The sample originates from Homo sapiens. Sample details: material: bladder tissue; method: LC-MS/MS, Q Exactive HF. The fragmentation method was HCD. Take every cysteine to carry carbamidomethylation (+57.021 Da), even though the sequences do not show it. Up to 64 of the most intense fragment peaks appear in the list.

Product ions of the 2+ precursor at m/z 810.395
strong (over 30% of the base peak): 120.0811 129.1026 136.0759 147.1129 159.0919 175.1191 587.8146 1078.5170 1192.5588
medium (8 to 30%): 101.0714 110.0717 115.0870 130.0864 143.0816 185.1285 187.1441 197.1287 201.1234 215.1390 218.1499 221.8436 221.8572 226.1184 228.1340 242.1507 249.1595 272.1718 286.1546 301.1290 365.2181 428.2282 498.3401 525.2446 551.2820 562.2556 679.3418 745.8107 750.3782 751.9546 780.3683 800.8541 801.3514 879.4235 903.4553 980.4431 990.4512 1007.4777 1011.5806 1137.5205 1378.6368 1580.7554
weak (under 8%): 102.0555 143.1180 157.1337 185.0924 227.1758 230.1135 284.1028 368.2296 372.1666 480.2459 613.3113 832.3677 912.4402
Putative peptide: AAVWNAQEAQADFAK [almost certain, 99%]
PTMs: none; Chemical formula: C72H106N20O23; Share of listed intensity explained: 51%; Protein's organism: Homo sapiens; Observed mass: 1618.775 Da
What each peak is: imm Q 101.0714; imm E 102.0555; a2 115.0870; imm F 120.0811; y1-H2O 129.1026; y1-NH3 130.0864; b2 143.0816; y1 147.1129; imm W 159.0919; y2-NH3 201.1234; y2 218.1499; b3 242.1507; internal VW 286.1546; internal WN 301.1290; y3 365.2181; internal WNA 372.1666; b4 428.2282; y4 480.2459; b5-NH3 525.2446; y5 551.2820; b6 613.3113; y6 679.3418; y7 750.3782; y8 879.4235; y9-NH3 990.4512; y9 1007.4777; y10 1078.5170; y11 1192.5588; y12 1378.6368